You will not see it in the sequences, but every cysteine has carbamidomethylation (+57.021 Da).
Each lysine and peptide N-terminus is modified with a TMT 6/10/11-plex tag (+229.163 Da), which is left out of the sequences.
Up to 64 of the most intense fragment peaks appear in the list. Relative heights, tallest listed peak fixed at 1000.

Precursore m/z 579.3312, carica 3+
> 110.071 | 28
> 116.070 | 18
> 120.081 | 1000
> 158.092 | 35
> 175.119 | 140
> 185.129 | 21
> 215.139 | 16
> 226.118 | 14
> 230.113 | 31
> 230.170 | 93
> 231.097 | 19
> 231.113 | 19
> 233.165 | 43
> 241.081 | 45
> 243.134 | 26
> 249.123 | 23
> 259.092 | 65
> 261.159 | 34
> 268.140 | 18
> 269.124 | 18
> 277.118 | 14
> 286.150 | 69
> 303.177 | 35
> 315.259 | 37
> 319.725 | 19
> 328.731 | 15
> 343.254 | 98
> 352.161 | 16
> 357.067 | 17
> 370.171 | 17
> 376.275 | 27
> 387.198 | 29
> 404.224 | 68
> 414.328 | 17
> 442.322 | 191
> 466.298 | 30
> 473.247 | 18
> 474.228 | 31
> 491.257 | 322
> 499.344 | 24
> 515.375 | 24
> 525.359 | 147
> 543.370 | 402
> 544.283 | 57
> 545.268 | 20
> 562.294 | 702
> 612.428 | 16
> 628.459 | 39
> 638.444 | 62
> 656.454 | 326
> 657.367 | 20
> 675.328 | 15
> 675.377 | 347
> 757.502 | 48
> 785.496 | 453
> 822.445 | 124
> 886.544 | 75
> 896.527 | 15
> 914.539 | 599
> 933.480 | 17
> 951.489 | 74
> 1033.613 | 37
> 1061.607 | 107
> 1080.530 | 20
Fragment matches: 120.081 [imm(F)] | 562.294 [y5] | 914.539 [b6] | 785.496 [b5] | 543.370 [b3] | 675.377 [y6] | 656.454 [b4] | 491.257 [y4] | 442.322 [b2] | 525.359 [b3-H2O] | 175.119 [y1] | 822.445 [y7] | 1061.607 [b7] | 343.254 [b1] | 230.170 [whole tag] | 886.544 [a6] | 951.489 [y8] | 286.150 [y2-NH3] | 404.224 [y3] | 259.092 [EE internal] | 638.444 [b4-H2O] | 544.283 [y5-H2O] | 757.502 [a5] | 241.081 [EE-H2O internal] | 233.165 [FL-CO internal] | 628.459 [a4] | 1033.613 [a7] | 315.259 [a1] | 303.177 [y2] | 158.092 [y1-NH3] | 261.159 [FL internal] | 230.113 [TQ internal] | 474.228 [y4-NH3] | 387.198 [y3-NH3] | 243.134 [LE internal] | 515.375 [a3] | 249.123 [EF-CO internal] | 185.129 [LA internal] | 1080.530 [y9] | 545.268 [y5-NH3] | 657.367 [y6-H2O] | 231.097 [EE-CO internal] | 473.247 [y4-H2O] | 933.480 [y8-H2O] | 414.328 [a2] | 215.139 [TL internal] | 896.527 [b6-H2O] | 277.118 [EF internal]
Candidate: LVTLEEFLASTQR
Probability: 99%
PTMs: only the fixed ones; Chemical formula: C75[13C]4H131N18[15N]O24; Monoisotopic mass: 1734.9719 Da; Bonds covered: 12 of 12; Protein: Nucleobindin-1 (Nucb1, Q02819); Position in protein: 310-322; Stretches of unproven order: none

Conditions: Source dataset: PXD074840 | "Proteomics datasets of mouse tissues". The sample material stems from Mus musculus. Sample conditions: strain: C57BL/6N; sex: male and female mixed in TMT set. Digest: trypsin. Mass spectrometer Orbitrap Exploris 240, fragmentation HCD.